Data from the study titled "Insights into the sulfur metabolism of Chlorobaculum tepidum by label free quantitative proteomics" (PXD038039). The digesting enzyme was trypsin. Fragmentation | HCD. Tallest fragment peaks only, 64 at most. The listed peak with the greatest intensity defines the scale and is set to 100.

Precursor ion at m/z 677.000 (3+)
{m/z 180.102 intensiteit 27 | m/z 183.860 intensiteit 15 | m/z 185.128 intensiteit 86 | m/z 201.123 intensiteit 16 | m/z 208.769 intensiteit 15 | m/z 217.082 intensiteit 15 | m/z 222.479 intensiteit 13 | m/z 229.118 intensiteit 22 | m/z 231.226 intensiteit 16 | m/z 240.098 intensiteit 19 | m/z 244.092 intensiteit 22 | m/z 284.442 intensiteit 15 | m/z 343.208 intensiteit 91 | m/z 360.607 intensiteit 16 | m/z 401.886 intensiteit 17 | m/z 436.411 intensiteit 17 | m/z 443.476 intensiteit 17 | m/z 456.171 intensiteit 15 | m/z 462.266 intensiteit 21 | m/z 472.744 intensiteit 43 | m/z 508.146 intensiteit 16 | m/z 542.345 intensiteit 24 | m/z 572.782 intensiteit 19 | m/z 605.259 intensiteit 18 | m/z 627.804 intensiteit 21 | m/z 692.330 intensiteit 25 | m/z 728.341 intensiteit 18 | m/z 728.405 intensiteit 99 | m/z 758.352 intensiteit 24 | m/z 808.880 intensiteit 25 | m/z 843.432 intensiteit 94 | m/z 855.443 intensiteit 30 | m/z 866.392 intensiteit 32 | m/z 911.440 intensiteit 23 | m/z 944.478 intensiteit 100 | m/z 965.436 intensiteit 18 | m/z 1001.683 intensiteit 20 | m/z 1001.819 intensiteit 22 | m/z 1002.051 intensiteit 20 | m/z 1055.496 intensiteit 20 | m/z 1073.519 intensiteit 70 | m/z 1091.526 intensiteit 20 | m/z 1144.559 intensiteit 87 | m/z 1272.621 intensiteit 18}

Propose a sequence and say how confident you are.
- ALLDTDQQAETN(+0.98)GEAKPAR [almost certain, 99%]

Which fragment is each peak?
944.478 y9; 728.405 y7; 843.432 y8; 343.208 y3; 1144.559 y11; 185.128 b2; 1073.519 y10; 472.744 y9²⁺; 866.392 y16²⁺; 692.330 y13-NH3²⁺; 808.880 y15²⁺; 758.352 y14²⁺; 542.345 y5; 229.118 internal LD; 244.092 internal DQ; 627.804 y12-H2O²⁺; 572.782 y11²⁺; 1272.621 y12; 201.123 internal LD-CO; 217.082 internal DT

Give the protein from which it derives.
Polyribonucleotide nucleotidyltransferase (pnp, Q8KBY3), residues 714 to 732.

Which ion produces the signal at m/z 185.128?
m/z 185.128 corresponds to b2, i.e. the first 2 residues (AL), charge 1+.

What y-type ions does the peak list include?
y3, y5, y7, y8, y9, y10, y11, y12, y14, y15 and y16.

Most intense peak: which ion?
m/z 944.478 = y9; the last 9 residues (TNGEAKPAR), charge 1+.